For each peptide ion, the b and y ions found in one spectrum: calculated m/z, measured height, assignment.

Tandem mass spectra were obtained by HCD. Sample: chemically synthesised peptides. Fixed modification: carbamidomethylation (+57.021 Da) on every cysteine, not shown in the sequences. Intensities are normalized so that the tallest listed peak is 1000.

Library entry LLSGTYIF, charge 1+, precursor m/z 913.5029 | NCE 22
635.340[1000](b6)  748.424[960](b7)  687.335[200](y6)  472.277[170](b5)  442.234[40](y3)  600.303[40](y5)
279.170[30](y2)  800.419[20](y7)  543.281[10](y4)

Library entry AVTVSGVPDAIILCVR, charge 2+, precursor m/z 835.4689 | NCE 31
1056.587[1000](y9)  1299.709[210](y12)  1212.677[130](y11)  272.160[110](b3)  515.282[90](b6)  844.507[90](y7)
171.113[50](b2)  1155.655[50](y10)  528.797[40](y9 2+)  547.302[40](y4)  660.386[40](y5)  434.218[30](y3)
614.351[30](b7)  175.119[20](y1)  371.229[20](b4)  458.261[20](b5)  480.271[20](y8 2+)  959.534[20](y8)
1398.777[20](y13)  1499.825[10](y14)

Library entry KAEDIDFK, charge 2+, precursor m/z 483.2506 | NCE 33
294.181[1000](y2)  147.113[737](y1)  837.399[395](y7)  672.320[316](b6)  766.362[184](y6)  409.208[158](y3)
444.209[132](b4)  522.292[132](y4)  637.319[105](y5)  557.293[79](b5)  200.139[53](b2)  329.182[53](b3)
819.388[53](b7)

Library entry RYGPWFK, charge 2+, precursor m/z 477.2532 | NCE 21
807.394[1000](b6)  660.325[950](b5)  147.113[600](y1)  294.181[430](y2)  330.666[110](b5 2+)  377.193[60](b3)
797.398[60](y6)  480.261[40](y3)  634.335[40](y5)  320.172[30](b2)  404.200[30](b6 2+)  474.246[20](b4)
577.313[20](y4)

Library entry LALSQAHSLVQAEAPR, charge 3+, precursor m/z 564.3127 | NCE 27
753.905[1000](y14 2+)  697.363[480](y13 2+)  789.423[470](y15 2+)  185.128[340](b2)  543.289[270](y5)  671.347[250](y6)
472.251[140](y4)  343.209[100](y3)  1020.584[80](b10)  554.299[70](y10 2+)  653.847[70](y12 2+)  770.416[70](y7)
921.515[70](b9)  970.532[70](y9)  272.172[60](y2)  589.817[50](y11 2+)  298.213[40](b3)  336.177[40](y6 2+)
461.261[40](b9 2+)  574.825[40](b11 2+)  808.431[30](b8)  883.500[30](y8)  1107.591[30](y10)  385.711[20](y7 2+)
404.719[20](b8 2+)  510.795[20](b10 2+)  175.119[10](y1)  385.245[10](b4)  610.343[10](b12 2+)  1178.628[10](y11)

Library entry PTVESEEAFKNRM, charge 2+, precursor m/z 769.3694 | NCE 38
1111.520[1000](y9)  199.108[954](b2)  1240.563[756](y10)  766.403[570](y6)  1339.631[488](y11)  895.445[477](y7)
695.366[372](y5)  1024.488[349](y8)  420.202[221](y3)  548.297[209](y4)  1440.679[209](y12)  298.176[174](b3)
427.219[140](b4)  306.159[105](y2)  556.264[93](y9 2+)  670.319[81](y11 2+)  514.251[70](b5)  620.785[70](y10 2+)

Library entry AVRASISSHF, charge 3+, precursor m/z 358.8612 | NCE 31
485.283[1000](b5)  303.145[640](y2)  477.209[570](y4)  327.214[200](b3)  390.177[190](y3)  452.735[120](y8 2+)
502.270[120](y9 2+)  398.251[110](b4)  171.113[60](b2)  590.293[50](y5)  598.367[50](b6)  166.086[40](y1)
164.111[30](b3 2+)  239.108[30](y4 2+)  243.145[30](b5 2+)

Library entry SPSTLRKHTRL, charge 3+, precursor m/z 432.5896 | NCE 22
556.338[1000](y9 2+)  604.865[170](y10 2+)  512.822[160](y8 2+)  185.092[140](b2)  263.658[80](y4 2+)  462.299[70](y7 2+)
385.730[30](b7 2+)  526.310[30](y4)  770.452[30](b7)  272.124[20](b3)  405.756[20](y6 2+)  389.251[10](y3)

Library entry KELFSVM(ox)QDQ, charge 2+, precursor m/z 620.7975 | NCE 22
518.297[1000](b4)  537.197[980](y4)  704.398[980](b6)  1094.519[740](b9)  723.298[630](y6)  147.076[600](y1)
851.433[490](b7)  262.103[480](y2)  371.229[470](b3)  979.492[440](b8)  547.763[390](b9 2+)  870.366[350](y7)
390.162[340](y3)  605.329[290](b5)  636.266[220](y5)  258.145[100](b2)  983.450[100](y8)  426.220[40](b7 2+)
490.250[20](b8 2+)  1112.493[10](y9)